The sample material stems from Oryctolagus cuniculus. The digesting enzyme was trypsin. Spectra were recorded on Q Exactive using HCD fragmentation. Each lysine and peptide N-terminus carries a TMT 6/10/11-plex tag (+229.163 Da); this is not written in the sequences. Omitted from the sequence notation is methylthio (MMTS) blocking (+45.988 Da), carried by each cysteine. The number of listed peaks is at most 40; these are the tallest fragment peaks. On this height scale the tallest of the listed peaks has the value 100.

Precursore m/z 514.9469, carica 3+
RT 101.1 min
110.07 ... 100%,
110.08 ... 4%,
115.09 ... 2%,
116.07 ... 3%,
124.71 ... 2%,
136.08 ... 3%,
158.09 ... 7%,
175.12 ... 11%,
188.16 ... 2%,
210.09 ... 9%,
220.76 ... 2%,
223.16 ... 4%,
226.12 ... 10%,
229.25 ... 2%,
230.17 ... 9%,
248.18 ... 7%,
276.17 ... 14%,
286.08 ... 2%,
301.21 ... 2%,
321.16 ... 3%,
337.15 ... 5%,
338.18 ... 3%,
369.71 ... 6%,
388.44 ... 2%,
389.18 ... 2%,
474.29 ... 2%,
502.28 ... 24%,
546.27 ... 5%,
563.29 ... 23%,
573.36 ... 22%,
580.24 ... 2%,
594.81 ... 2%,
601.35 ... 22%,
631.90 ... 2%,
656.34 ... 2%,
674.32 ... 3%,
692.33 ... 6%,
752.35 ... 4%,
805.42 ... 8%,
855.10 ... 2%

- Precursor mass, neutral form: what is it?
  It is 1541.819 Da, since (m/z − 1.00728) × 3 gives that value.

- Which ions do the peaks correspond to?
  175.12 [y1] | 338.18 [y2] | 563.29 [y4] | 692.33 [y5] | 805.42 [y6] | 301.21 [b1] | 502.28 [b4] | 601.35 [b5] | 369.71 [b6++] | 158.09 [y1-NH3] | 321.16 [y2-NH3] | 546.27 [y4-NH3] | 674.32 [y5-H2O] | 474.29 [a4] | 573.36 [a5] | 226.12 [int(PQ)] | 389.18 [int(PQY)] | 110.07 [immonium H] | 136.08 [immonium Y] | 230.17 [whole tag]

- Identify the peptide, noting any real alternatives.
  {"ASGGVHIEPQYR": "99%"}

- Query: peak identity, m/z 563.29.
  Ion y4 is the peak at m/z 563.29: the last 4 residues (PQYR), charge 1+.

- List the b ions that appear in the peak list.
  b1, b4, b5 and b6.